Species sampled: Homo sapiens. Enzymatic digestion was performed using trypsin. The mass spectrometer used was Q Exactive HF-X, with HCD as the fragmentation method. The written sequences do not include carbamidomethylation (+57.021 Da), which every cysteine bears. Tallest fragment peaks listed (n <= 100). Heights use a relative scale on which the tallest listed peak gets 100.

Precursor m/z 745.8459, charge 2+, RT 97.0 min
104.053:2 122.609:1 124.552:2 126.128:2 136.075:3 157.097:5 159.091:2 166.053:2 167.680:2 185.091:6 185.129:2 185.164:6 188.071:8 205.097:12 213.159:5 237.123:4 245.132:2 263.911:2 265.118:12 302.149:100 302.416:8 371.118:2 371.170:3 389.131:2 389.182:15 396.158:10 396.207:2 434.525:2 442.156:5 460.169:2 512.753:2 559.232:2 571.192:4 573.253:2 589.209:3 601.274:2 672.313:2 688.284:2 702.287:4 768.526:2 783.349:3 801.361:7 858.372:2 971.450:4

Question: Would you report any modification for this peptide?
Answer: None.

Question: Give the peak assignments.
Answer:
104.053  imm. M
157.097  internal-SP-28
159.091  imm. W
185.091  internal-SP
185.164  a2
205.097  y1
213.159  b2
302.149  y2
371.170  y3-18
389.131  internal-EGSD
389.182  y3
559.232  y5-18
601.274  b6
672.313  b7
783.349  b8-18
801.361  b8
971.450  b10

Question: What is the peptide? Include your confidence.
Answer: {"IVEGSDAEIGMSPW": "99%"}

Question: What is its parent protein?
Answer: Prothrombin (F2, P00734), residues 364 to 377.

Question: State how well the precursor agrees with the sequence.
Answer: With a calculated m/z of 745.8452, the error comes to +0.9 ppm.

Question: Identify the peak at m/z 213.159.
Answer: mz=213.159; ion=b2; description=the first 2 residues (IV), charge 1+

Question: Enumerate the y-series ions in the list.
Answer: y1, y2 and y3.